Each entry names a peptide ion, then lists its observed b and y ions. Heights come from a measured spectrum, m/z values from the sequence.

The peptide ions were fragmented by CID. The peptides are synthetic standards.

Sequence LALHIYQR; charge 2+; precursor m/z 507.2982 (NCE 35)
175.119 4 y1
185.128 10 b2
218.139 1 b4^2
290.166 1 y4^2
298.213 3 b3
303.178 7 y2
356.213 1 b6^2
358.696 93 y5^2
415.238 100 y6^2
420.242 1 b7^2
435.271 30 b4
450.756 36 y7^2
466.241 62 y3
548.355 30 b5
579.325 78 y4
711.419 6 b6
716.384 58 y5
829.468 18 y6
839.477 7 b7
900.505 2 y7

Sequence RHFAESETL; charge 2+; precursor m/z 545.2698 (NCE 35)
233.150 15 y2
256.640 1 b4^2
294.167 8 b2
321.161 1 b5^2
362.192 1 y3
364.677 4 b6^2
429.199 25 b7^2
441.236 8 b3
449.224 4 y4
467.219 1 y8^2
479.723 100 b8^2
512.273 10 b4
578.267 2 y5
641.315 24 b5
649.304 3 y6
728.347 5 b6
796.372 3 y7
857.390 32 b7
933.431 1 y8
958.438 6 b8

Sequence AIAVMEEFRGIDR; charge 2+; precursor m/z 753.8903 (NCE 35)
256.166 7 b3
290.146 2 y2
355.234 3 b4
382.214 5 y6^2
403.230 1 y3
446.735 6 y7^2
460.251 11 y4
486.274 4 b5
511.257 3 y8^2
524.268 1 b9^2
576.777 5 y9^2
609.321 3 b11^2
615.317 3 b6
616.353 4 y5
626.311 10 y10^2
661.830 9 y11^2
718.372 13 y12^2
744.360 100 b7
763.421 2 y6
891.428 2 b8
892.464 3 y7
1047.529 7 b9
1104.551 1 b10
1152.547 1 y9
1217.635 4 b11
1251.615 1 y10
1322.652 2 y11
1332.662 55 b12

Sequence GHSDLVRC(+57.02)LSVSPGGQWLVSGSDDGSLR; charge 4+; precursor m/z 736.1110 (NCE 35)
274.145 1 y5^2
282.120 1 b3
288.203 2 y2
305.153 1 b6^2
309.148 1 b8^3
346.843 1 b9^3
375.175 3 y7^2
375.235 3 y3
383.204 1 b7^2
397.147 4 b4
403.686 2 y8^2
432.257 7 y4
447.202 5 y9^2
463.219 1 b8^2
470.238 1 b13^3
489.245 2 b14^3
496.736 9 y10^2
508.253 1 b15^3
510.231 2 b5
519.761 4 b9^2
547.283 10 y5
550.939 2 b16^3
553.278 3 y11^2
563.277 10 b10^2
609.299 2 b6
612.811 33 b11^2
612.965 33 b17^3
646.318 10 y12^2
650.660 80 b18^3
656.327 33 b12^2
662.310 21 y6
683.683 100 b19^3
710.347 7 y13^2
712.693 72 b20^3
731.701 1 b21^3
733.364 1 b14^2
749.342 23 y7
760.711 13 b22^3
761.875 3 b15^2
765.400 1 b7
767.368 3 y15^2
799.053 13 b23^3
806.364 59 y8
811.404 2 y23^3
815.895 8 y16^2
825.904 15 b16^2
837.396 12 b24^3
849.099 8 y24^3
856.403 10 b25^3
859.411 8 y17^2
885.414 5 b26^3
887.441 4 y25^3
893.396 56 y9
908.945 2 y18^2
916.452 4 y26^3
918.944 29 b17^2
923.108 3 b27^3
925.431 5 b8
952.461 4 y19^2
962.138 7 y27^3
975.486 38 b18^2
992.464 25 y10
1025.020 17 b19^2
1038.515 3 b9
1068.536 2 b20^2
1089.018 1 y21^2
1097.047 1 b21^2
1105.548 3 y11
1125.547 1 b10
1140.563 1 b22^2
1216.603 1 y23^2
1224.615 4 b11
1291.628 1 y12
1311.647 1 b12
1533.729 1 y15